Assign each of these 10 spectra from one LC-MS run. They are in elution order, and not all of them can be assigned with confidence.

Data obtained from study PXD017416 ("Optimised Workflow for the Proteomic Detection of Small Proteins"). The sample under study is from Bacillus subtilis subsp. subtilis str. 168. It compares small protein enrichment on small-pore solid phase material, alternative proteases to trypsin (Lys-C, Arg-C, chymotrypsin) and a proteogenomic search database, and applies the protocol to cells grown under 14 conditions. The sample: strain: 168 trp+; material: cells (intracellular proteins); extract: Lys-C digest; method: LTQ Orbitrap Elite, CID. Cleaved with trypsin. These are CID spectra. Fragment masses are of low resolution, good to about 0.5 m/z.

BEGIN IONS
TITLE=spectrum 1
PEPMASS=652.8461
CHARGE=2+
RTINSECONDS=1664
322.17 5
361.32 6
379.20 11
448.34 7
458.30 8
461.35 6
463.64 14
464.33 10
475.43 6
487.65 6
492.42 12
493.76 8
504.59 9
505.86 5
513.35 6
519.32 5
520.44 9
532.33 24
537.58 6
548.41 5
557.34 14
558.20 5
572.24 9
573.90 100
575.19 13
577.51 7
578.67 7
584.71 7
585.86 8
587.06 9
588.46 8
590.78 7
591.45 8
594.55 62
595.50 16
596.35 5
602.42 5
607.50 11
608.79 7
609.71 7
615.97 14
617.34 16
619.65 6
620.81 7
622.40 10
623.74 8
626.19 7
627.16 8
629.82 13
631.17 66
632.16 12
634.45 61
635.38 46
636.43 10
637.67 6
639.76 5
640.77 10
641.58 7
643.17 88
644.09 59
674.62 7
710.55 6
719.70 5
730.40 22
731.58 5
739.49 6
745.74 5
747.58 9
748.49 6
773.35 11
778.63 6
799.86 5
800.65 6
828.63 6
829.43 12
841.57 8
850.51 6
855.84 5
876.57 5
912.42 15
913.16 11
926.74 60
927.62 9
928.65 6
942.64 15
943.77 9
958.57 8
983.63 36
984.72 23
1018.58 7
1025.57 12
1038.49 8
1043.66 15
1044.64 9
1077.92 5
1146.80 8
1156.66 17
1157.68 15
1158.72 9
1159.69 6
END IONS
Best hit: SAYGPVVVAQN(deam)AK (low); SAYGPVVVAQ(deam)NAK (low)
Ion assignments under the best match: 322.17: b3 | 361.32: b4-H2O | 379.20: b4 | 448.34: a5 | 458.30: b5-H2O | 461.35: y4 | 492.42: y10++ | 532.33: y5 | 557.34: b6-H2O | 558.20: b6-H2O 13C | 573.90: y11++ | 575.19: b6 | 631.17: y6 | 632.16: y6 13C | 730.40: y7 | 731.58: y7 13C | 773.35: b8 | 829.43: y8 | 926.74: y9 | 927.62: y9 13C | 983.63: y10 | 984.72: y10 13C | 1146.80: y11

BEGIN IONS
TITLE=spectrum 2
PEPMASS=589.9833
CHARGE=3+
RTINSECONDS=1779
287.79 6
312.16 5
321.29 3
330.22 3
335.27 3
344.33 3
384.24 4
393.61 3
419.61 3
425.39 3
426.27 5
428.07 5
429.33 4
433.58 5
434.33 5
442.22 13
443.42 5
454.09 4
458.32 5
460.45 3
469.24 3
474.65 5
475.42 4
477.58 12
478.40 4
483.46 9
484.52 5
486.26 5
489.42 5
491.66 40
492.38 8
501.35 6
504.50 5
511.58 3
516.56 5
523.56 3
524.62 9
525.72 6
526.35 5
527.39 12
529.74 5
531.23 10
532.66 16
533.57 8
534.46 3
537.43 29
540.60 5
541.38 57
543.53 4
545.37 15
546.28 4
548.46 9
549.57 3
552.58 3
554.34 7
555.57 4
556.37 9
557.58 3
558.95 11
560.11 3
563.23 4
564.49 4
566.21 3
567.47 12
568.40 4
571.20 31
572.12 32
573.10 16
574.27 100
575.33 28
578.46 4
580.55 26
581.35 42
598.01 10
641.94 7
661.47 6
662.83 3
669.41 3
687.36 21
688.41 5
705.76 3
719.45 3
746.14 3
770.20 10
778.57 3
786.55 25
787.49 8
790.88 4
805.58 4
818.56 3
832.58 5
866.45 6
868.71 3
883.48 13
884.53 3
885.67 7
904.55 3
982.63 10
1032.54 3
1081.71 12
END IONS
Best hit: NDQQIRGAVVLPN(deam)GTGK (fairly high)
Modifications: deamidation on N13
Calculated mass: 1766.9275 Da
Share of listed intensity explained: 48%
Cleavages seen: 7 of 16
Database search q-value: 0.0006
Ion assignments: 442.22: b8++ | 477.58: y5 | 478.40: y5 13C | 486.26: b4 | 491.66: b9++ | 532.66: b10-H2O++ | 541.38: b10++ | 556.37: y6-H2O | 574.27: y6 | 575.33: y6 13C | 581.35: b5-H2O | 598.01: b11++ | 687.36: y7 | 688.41: y7 13C | 770.20: y15++ | 786.55: y8 | 787.49: y8 13C | 883.48: b8 | 884.53: b8 13C | 885.67: y9 | 982.63: b9 | 1081.71: b10

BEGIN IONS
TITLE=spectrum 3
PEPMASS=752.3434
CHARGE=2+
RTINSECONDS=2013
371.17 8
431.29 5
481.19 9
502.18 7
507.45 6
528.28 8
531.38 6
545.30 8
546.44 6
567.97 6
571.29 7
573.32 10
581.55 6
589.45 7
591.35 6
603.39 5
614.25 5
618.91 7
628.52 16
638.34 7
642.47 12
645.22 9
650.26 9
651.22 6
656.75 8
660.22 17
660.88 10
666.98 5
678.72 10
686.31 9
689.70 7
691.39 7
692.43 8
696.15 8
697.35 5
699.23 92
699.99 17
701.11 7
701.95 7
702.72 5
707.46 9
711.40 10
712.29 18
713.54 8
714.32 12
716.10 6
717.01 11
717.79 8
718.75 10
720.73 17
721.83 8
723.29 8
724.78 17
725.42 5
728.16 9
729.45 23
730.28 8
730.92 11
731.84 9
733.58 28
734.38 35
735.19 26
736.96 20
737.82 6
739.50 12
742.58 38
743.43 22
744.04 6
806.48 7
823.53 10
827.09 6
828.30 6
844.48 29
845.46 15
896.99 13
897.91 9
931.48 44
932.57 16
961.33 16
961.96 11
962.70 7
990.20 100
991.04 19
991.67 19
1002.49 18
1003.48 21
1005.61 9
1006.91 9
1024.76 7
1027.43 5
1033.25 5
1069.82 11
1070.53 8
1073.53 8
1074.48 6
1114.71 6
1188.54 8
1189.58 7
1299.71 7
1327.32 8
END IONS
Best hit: LAMDAASSE(cam)FYNK (very low); LAMDAASSEFYNK(cam) (very low)
Ion assignments under the best match: 431.29: b4 | 502.18: b5 | 571.29: y4 | 573.32: b6 | 642.47: b7-H2O | 729.45: b8-H2O | 730.28: b8-H2O 13C | 844.48: y6 | 845.46: y6 13C | 931.48: y7 | 932.57: y7 13C | 1002.49: y8 | 1073.53: y9 | 1074.48: y9 13C | 1188.54: y10 | 1189.58: y10 13C

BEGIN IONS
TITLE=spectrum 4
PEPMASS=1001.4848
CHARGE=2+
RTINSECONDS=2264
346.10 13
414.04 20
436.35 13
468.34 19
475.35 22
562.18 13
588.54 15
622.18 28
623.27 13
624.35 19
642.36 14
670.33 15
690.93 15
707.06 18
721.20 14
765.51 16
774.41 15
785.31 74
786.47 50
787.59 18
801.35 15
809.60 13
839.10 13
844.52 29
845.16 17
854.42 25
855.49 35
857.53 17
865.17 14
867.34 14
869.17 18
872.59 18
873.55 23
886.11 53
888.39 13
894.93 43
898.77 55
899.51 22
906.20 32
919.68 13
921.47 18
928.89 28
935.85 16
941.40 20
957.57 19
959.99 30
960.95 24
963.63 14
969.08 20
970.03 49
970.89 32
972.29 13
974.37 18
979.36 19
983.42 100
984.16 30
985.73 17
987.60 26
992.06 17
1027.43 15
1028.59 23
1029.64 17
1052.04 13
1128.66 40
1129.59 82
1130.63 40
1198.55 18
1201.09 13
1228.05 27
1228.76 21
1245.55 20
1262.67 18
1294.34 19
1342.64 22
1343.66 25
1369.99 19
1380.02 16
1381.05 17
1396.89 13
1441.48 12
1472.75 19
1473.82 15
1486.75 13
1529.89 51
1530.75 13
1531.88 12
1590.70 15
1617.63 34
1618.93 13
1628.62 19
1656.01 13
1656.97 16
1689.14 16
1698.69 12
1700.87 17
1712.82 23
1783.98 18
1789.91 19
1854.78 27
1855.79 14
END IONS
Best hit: IVTASGEDVTELYM(ox)EGAAK selected as M+2 (fairly high)
Modifications: oxidation on M14
Calculated mass: 1998.9456 Da
Share of listed intensity explained: 11%
Cleavages seen: 6 of 18
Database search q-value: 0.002
Ion assignments: 475.35: y5 | 785.31: y7 | 872.59: b9 | 898.77: y8 | 1027.43: y9 | 1128.66: y10 | 1342.64: y12

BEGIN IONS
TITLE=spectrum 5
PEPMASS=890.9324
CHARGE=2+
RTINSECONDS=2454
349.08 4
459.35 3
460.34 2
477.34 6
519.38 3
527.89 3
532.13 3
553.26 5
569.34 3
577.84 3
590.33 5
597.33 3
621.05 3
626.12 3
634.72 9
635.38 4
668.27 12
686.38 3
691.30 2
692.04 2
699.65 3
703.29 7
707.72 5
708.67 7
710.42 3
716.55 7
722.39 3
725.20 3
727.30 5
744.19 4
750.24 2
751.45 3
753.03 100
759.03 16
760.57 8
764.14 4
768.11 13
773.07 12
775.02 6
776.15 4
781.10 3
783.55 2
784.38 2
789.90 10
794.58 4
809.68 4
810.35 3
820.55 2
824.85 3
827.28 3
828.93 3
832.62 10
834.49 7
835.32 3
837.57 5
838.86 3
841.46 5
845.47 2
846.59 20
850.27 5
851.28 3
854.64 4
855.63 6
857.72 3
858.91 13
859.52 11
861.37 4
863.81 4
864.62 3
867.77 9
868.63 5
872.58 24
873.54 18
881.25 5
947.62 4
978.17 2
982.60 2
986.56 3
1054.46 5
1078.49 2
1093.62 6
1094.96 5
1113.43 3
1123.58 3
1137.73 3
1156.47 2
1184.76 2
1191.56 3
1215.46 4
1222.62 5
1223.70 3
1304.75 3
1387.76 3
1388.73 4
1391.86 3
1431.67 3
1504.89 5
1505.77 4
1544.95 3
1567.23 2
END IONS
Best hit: ITTNEQ(deam)FNELIQSDK (low); ITTNEQFN(deam)ELIQSDK (very low)
Ion assignments under the best match: 349.08: y3 | 459.35: y4-H2O | 477.34: y4 | 590.33: y5 | 832.62: y7 | 1078.49: b9 | 1093.62: y9 | 1191.56: b10 | 1222.62: y10 | 1223.70: y10 13C | 1304.75: b11

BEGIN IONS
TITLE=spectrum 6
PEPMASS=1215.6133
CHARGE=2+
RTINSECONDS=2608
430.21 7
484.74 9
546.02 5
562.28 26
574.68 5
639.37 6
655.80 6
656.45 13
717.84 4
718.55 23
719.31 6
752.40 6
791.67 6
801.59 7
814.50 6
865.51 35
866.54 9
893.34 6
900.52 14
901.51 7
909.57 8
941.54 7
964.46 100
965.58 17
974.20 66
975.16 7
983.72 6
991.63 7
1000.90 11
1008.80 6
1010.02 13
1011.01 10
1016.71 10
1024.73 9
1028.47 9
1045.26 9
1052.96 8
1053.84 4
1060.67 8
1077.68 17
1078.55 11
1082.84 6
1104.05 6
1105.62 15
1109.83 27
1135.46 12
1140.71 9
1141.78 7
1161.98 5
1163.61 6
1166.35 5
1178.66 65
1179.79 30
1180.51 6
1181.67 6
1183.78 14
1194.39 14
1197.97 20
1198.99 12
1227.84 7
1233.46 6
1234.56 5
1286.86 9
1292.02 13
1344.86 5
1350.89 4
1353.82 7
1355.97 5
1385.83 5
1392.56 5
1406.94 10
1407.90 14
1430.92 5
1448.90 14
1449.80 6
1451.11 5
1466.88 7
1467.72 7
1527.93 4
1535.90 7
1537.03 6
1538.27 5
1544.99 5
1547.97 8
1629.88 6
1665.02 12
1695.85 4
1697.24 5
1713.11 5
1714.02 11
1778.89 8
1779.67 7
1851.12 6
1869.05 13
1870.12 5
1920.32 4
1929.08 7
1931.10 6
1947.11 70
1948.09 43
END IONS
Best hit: VIISAPANEEDITIVM(ox)GVNE(cam)DK (low); VIISAPANEEDITIVM(ox)GVNED(cam)K (very low)
Ion assignments under the best match: 484.74: b5 | 562.28: y4 | 718.55: y6 | 865.51: y7 | 866.54: y7 13C | 964.46: y8 | 965.58: y8 13C | 974.20: y17++ | 1024.73: b10 | 1060.67: y9-NH3 | 1077.68: y9 | 1078.55: y9 13C | 1109.83: y20++ | 1166.35: y21++ | 1178.66: y10 | 1179.79: y10 13C | 1292.02: y11 | 1353.82: b13 | 1406.94: y12 | 1448.90: b14-H2O | 1466.88: b14 | 1467.72: b14 13C | 1535.90: y13 | 1537.03: y13 13C | 1547.97: b15-H2O | 1665.02: y14 | 1695.85: b16-NH3 | 1713.11: b16 | 1778.89: y15 | 1851.12: b18-H2O | 1869.05: b18 | 1870.12: b18 13C | 1929.08: y17-H2O | 1947.11: y17 | 1948.09: y17 13C

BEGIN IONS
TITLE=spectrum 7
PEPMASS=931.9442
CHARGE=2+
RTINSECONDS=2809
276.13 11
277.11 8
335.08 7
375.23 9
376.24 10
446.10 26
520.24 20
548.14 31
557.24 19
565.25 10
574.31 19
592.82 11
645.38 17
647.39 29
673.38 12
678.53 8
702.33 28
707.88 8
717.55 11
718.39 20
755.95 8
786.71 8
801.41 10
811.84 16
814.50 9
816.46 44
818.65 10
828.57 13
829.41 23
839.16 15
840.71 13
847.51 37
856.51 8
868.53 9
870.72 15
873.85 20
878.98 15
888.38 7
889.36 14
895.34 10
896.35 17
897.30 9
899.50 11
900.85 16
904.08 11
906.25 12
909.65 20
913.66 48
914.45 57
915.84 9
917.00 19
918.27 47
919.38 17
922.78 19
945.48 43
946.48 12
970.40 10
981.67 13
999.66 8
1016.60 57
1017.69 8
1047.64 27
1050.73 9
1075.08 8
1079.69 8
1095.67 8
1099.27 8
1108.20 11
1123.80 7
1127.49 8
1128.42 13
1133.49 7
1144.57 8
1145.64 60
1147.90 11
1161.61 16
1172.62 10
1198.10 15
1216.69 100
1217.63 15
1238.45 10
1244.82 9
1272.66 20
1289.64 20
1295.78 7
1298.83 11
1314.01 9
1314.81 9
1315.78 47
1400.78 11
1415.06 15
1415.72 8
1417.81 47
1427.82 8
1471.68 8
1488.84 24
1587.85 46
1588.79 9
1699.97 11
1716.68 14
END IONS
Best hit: N(deam)GFEVVAEAENGAQAVEK (high)
Modifications: deamidation on N1
Calculated mass: 1861.8694 Da
Share of listed intensity explained: 49%
Cleavages seen: 12 of 17
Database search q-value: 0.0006
Ion assignments: 276.13: y2 | 375.23: y3 | 520.24: a5 | 548.14: b5 | 574.31: y5 | 645.38: y6 | 647.39: b6 | 702.33: y7 | 718.39: b7 | 816.46: y8 | 829.41: b8-H2O | 847.51: b8 | 945.48: y9 | 946.48: y9 13C | 1016.60: y10 | 1017.69: y10 13C | 1047.64: b10 | 1133.49: a11 | 1144.57: b11-NH3 | 1145.64: y11 | 1161.61: b11 | 1216.69: y12 | 1217.63: y12 13C | 1272.66: b13-NH3 | 1289.64: b13 | 1315.78: y13 | 1400.78: b14-NH3 | 1417.81: b14 | 1471.68: b15-NH3 | 1488.84: b15 | 1587.85: b16 | 1588.79: b16 13C

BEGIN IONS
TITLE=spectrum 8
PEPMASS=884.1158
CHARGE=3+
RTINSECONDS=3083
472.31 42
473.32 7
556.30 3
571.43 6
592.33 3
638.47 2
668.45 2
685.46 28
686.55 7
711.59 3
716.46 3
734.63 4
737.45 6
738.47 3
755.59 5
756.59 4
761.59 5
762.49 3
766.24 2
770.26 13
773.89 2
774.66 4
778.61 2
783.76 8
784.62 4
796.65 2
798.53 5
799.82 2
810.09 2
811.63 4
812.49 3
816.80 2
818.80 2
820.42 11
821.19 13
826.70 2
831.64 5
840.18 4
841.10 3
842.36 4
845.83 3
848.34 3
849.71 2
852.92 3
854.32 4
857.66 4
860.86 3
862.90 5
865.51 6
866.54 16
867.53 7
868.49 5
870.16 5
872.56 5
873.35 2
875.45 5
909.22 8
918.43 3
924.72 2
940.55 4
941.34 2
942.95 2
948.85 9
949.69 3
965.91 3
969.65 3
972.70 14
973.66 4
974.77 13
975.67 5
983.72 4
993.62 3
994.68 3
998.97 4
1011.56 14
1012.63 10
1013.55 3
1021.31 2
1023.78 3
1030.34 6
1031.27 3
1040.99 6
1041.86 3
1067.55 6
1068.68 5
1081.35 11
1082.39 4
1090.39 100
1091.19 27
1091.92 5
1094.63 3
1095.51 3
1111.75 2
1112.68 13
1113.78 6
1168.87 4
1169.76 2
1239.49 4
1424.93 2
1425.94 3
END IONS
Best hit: VTVEYYGAQTPLN(deam)QLSSINVPEAR (low); VTVEYYGAQTPLNQ(deam)LSSINVPEAR (very low)
Ion assignments under the best match: 472.31: y4 | 473.32: y4 13C | 571.43: y5 | 592.33: b5 | 685.46: y6 | 686.55: y6 13C | 737.45: b6-H2O | 738.47: b6-H2O 13C | 770.26: y14++ | 798.53: y7 | 820.42: y15++ | 865.51: b8-H2O | 948.85: y18++ | 972.70: y9 | 973.66: y9 13C | 974.77: b18-H2O++ | 1011.56: b9 | 1012.63: b9 13C | 1081.35: b20-H2O++ | 1090.39: b20++ | 1094.63: b10-H2O | 1112.68: b10 | 1113.78: b10 13C

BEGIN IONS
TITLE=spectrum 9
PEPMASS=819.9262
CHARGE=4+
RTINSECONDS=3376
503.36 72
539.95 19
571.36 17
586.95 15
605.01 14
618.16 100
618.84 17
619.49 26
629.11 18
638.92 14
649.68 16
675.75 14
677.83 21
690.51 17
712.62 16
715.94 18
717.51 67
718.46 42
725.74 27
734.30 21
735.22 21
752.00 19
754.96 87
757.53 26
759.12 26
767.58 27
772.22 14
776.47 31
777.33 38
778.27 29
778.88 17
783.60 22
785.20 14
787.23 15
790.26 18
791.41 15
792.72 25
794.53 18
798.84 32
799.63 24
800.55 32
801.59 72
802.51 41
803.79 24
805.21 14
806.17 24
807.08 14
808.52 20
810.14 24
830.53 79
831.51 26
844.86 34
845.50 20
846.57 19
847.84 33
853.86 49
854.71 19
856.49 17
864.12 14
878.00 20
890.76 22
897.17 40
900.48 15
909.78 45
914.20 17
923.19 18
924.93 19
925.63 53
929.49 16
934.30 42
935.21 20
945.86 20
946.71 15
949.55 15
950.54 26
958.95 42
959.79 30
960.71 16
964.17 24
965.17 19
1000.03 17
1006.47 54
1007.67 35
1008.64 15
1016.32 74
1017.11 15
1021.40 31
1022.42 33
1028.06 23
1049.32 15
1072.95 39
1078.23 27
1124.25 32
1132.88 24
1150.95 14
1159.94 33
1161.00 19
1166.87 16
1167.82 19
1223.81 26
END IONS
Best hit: MESKIEILSTINVEHSDDLYKIVDTLNR selected as M+1 (fairly high); MESKIEILSTIN(deam)VEHSDDLYKIVDTLNR (very low)
Modifications: none
Calculated mass: 3274.6755 Da
Share of listed intensity explained: 25%
Cleavages seen: 12 of 27
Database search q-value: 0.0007
Ion assignments under the best match: 503.36: y4 | 571.36: b5-H2O | 717.51: y6 | 794.53: b14++ | 830.53: y7 | 844.86: y14++ | 853.86: y22+++ or b22+++ | 909.78: y15++ | 934.30: y24+++ | 958.95: y16++ or b25+++ | 964.17: b17++ | 1016.32: y17++ | 1072.95: y18++ | 1078.23: b19++ | 1159.94: b20++ | 1166.87: y20++

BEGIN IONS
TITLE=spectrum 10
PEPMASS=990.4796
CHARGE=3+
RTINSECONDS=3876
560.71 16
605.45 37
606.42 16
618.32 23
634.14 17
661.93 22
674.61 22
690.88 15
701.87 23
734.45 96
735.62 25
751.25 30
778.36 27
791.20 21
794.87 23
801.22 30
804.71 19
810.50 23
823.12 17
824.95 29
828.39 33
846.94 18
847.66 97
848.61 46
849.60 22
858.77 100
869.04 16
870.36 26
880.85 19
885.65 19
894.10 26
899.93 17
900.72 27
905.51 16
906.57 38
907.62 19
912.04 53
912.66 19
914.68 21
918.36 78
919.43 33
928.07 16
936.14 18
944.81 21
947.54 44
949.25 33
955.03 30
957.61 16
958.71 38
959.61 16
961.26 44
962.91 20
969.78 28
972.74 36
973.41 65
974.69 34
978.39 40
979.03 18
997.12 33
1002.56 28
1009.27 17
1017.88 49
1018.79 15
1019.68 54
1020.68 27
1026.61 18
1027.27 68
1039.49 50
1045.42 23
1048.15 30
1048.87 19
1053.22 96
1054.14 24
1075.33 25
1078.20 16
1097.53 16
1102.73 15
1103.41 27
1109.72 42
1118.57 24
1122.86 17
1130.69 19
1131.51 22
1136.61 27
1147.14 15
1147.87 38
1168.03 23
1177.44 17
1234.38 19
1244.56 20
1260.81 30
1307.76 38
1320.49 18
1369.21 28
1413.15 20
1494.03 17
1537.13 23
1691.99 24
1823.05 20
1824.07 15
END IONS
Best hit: AFIN(deam)GNTGVVFGEWSEIQTAIEENQSK (medium); AFINGN(deam)TGVVFGEWSEIQTAIEENQSK (very low)
Ion assignments under the best match: 605.45: y5 | 606.42: y5 13C | 734.45: y6 | 735.62: y6 13C | 791.20: b15++ | 847.66: y7 | 848.61: y7 13C | 912.04: b17++ | 957.61: b10-NH3 | 974.69: b10 | 1017.88: b19-H2O++ | 1019.68: y9 | 1020.68: y9 13C | 1026.61: b19++ | 1048.15: y18++ | 1053.22: b20-H2O++ | 1109.72: b21-H2O++ | 1130.69: y10-NH3 | 1147.87: y10 | 1260.81: y11 | 1307.76: b13 | 1823.05: b17 | 1824.07: b17 13C